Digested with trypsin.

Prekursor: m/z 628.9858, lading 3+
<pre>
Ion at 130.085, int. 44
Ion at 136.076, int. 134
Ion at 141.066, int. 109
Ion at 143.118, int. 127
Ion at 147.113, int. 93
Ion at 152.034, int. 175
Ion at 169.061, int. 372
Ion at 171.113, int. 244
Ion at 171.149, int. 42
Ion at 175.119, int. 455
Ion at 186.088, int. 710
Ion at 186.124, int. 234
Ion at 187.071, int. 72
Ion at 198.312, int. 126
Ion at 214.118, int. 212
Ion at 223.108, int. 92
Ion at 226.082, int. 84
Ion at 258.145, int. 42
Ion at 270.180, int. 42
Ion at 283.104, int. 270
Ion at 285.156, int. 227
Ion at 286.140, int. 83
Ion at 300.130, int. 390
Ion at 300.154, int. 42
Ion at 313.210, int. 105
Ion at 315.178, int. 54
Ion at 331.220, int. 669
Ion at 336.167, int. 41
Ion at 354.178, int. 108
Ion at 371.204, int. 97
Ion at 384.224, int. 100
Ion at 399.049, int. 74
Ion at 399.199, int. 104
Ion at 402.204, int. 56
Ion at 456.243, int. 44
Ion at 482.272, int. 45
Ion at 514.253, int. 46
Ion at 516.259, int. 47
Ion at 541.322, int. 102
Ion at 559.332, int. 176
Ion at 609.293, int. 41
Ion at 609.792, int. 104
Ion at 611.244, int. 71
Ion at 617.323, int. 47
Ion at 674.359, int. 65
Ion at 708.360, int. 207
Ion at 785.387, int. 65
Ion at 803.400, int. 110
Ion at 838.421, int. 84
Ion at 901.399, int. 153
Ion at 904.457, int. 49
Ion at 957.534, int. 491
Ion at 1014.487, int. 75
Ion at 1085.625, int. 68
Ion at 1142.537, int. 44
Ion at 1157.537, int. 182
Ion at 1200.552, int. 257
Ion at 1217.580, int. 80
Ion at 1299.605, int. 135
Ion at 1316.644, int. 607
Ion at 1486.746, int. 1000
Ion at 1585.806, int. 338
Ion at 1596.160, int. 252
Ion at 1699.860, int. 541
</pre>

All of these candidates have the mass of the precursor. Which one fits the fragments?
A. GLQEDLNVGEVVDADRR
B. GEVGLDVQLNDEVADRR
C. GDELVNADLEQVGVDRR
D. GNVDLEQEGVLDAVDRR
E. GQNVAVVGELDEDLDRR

Answer: E
Matching b and y ions: 3 for A, 5 for B, 3 for C, 2 for D and 17 for E.

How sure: high
Labelled peaks: 143.12 = internal VA-28, 169.06 = b2-17, 171.11 = internal VA, 175.12 = y1, 186.09 = b2, 186.12 = internal NV-28, 187.07 = internal GE, 214.12 = internal NV, 270.18 = internal VAV, 283.10 = b3-17, 285.16 = internal NVA, 286.14 = internal VGE, 300.13 = b3, 300.15 = internal GEL, 313.21 = y2-18, 331.22 = y2, 371.20 = a4, 384.22 = internal NVAV, 399.20 = b4, 402.20 = y6^2, 516.26 = y8^2, 541.32 = y4-18, 559.33 = y4, 609.29 = y10^2, 674.36 = y5, 708.36 = y12^2, 785.39 = y6-18, 803.40 = y6, 901.40 = y7-17, 1014.49 = y8-17, 1142.54 = y9-18, 1200.55 = y10-17, 1217.58 = y10, 1316.64 = y11, 1486.75 = y13, 1585.81 = y14, 1699.86 = y15